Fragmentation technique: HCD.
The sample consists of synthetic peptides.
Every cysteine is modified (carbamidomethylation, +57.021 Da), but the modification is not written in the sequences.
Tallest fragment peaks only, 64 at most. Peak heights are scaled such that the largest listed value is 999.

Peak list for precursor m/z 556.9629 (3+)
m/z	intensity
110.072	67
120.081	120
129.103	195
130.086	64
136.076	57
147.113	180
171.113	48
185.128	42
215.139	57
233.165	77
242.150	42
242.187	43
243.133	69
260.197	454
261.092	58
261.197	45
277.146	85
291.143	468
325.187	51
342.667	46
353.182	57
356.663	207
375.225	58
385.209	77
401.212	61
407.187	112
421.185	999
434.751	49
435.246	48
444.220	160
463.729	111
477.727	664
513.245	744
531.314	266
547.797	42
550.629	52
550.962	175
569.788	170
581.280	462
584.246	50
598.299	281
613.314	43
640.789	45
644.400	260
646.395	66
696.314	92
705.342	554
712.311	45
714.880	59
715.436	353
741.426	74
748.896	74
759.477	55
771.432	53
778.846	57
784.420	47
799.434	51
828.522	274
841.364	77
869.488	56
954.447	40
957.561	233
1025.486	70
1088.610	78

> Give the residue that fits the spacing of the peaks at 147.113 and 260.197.
Gap of 113.084 observed, consistent with residue mass 113.084 for leucine or isoleucine (L/I).

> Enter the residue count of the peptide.
Peptide length = 15 residues.

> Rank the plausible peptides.
RASEHMELALGVDLK, probability 0.99

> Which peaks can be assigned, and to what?
147.113 y1
260.197 y2
375.225 y3
531.314 y5
644.400 y6
715.436 y7
828.522 y8
957.561 y9
1088.610 y10
444.220 b4
581.280 b5
291.143 b5^2+
356.663 b6^2+
841.364 b7
421.185 b7^2+
954.447 b8
477.727 b8^2+
1025.486 b9
513.245 b9^2+
569.788 b10^2+
598.299 b11^2+
705.342 b13^2+
129.103 y1-H2O
130.086 y1-NH3
242.187 y2-H2O
550.962 parent-H2O^3+
171.113 int(LG)
185.128 int(LA)
215.139 int(EL-CO)
242.150 int(ALG)
243.133 int(EL)
261.092 int(ME)
385.209 int(LGVD)
110.072 imm. H

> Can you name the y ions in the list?
y1, y2, y3, y5, y6, y7, y8, y9 and y10.

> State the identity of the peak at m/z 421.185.
That's b7^2+ at m/z 421.185, in other words the first 7 residues (RASEHME), charge 2+.